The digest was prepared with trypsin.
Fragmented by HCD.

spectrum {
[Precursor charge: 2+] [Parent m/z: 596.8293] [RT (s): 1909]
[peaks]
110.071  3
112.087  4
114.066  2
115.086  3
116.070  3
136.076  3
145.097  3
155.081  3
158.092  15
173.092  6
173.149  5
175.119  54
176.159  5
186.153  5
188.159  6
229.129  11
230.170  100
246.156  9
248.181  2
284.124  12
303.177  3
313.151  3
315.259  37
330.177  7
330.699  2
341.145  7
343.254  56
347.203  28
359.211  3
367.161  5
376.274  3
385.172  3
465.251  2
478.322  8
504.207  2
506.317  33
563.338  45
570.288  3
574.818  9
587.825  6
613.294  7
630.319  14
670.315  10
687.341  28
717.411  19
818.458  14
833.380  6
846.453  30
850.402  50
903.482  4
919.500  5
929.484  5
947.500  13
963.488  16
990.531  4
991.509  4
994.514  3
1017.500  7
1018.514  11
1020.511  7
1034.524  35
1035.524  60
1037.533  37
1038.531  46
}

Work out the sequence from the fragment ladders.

Taking the precursor at m/z 596.8293 with its charge of 2+, we get a neutral mass of 1191.644 Da.

y ladder, starting at 19.018 for water plus a proton, read from the C-terminus:
y1 175.119: +156.101 = R
y2 246.156: +71.037 = A
y3 347.203: +101.047 = T
y(n) 630.319: +283.116 = perhaps P + W (order unknown)
y(n) 687.341: +57.022 = G
y(n) 850.402: +163.061 = Y
Gap between the last y ion and the whole peptide (MH+): 342.25 = L/I with the terminal +229.16

In the b series, reading runs from the N-terminus and begins at a proton (1.007):
b1 343.254: +342.247 = L/I with the terminal +229.16
b2 506.317: +163.063 = Y
b3 563.338: +57.021 = G
b5 717.411: +154.073 = perhaps G + P (order unknown)
b6 846.453: +129.042 = E
b7 947.500: +101.047 = T
Gap from the last b ion to MH+ - H2O: 227.14 = perhaps A + R, or L/I + N, or Q + V (order unknown)

These steps get as far as [TMT6plex]-LYG<154.073>ETAR, leaving the gaps open. Each L may be isoleucine.

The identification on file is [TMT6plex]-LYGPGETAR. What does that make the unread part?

The gap of 154.073 is PG, calculated 154.074.
Whole peptide: calculated 1191.645 Da, measured 1191.644.

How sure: 99%
Assignments:
m/z 112.087: Imm-R-NH3
m/z 136.076: Imm-Y
m/z 145.097: int TA-CO
m/z 155.081: int GP
m/z 158.092: y1-NH3
m/z 173.092: int TA
m/z 175.119: y1
m/z 229.129: y2-NH3
m/z 230.170: intact tag
m/z 246.156: y2
m/z 284.124: int PGE
m/z 315.259: a1
m/z 330.177: y3-NH3
m/z 341.145: int GPGE
m/z 343.254: b1
m/z 347.203: y3
m/z 385.172: int PGET
m/z 478.322: a2
m/z 506.317: b2
m/z 563.338: b3
m/z 587.825: parent-H2O^2+
m/z 613.294: y6-NH3
m/z 630.319: y6
m/z 670.315: y7-NH3
m/z 687.341: y7
m/z 717.411: b5
m/z 818.458: a6
m/z 833.380: y8-NH3
m/z 846.453: b6
m/z 850.402: y8
m/z 929.484: b7-H2O
m/z 947.500: b7